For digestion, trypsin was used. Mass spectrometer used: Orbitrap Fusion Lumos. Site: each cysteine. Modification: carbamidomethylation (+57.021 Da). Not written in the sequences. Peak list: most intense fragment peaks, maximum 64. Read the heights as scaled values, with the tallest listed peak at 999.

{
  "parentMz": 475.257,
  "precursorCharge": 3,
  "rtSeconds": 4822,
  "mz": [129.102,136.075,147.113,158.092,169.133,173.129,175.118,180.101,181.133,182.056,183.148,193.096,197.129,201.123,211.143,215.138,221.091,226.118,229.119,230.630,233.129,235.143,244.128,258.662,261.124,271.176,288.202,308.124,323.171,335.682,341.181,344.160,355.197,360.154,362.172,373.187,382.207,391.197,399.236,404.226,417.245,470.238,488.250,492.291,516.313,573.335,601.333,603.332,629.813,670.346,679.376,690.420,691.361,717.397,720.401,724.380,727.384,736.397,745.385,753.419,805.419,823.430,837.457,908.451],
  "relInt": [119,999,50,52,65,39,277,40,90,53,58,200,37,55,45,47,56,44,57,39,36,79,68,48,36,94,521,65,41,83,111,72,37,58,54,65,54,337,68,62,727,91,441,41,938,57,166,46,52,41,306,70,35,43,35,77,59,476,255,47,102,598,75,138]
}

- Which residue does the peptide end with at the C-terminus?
  R = arginine.

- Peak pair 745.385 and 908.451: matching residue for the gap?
  With a residue mass of 163.063, tyrosine (Y) matches the gap of 163.066.

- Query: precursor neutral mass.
  (m/z − 1.00728) × 3 = 1422.749 Da.

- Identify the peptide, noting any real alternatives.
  {"KDFPLSGYVELR": "near certain, 99%"}

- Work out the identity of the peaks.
  136.075 (imm Y), 158.092 (y1-NH3), 173.129 (LS-CO internal), 175.118 (y1), 183.148 (PL-CO internal), 193.096 (GY-CO internal), 201.123 (LS internal), 211.143 (PL internal), 221.091 (GY internal), 226.118 (b2-H2O), 229.119 (VE internal), 244.128 (b2), 258.662 (y4 2+), 271.176 (y2-NH3), 288.202 (y2), 308.124 (SGY internal), 335.682 (b6-H2O 2+), 355.197 (PLSG internal), 360.154 (DFP internal), 373.187 (b3-H2O), 391.197 (b3), 399.236 (y3-H2O), 417.245 (y3), 470.238 (b4-H2O), 488.250 (b4), 516.313 (y4), 573.335 (a5), 601.333 (b5), 679.376 (y5), 736.397 (y6), 745.385 (b7), 805.419 (y7-H2O), 823.430 (y7), 908.451 (b8)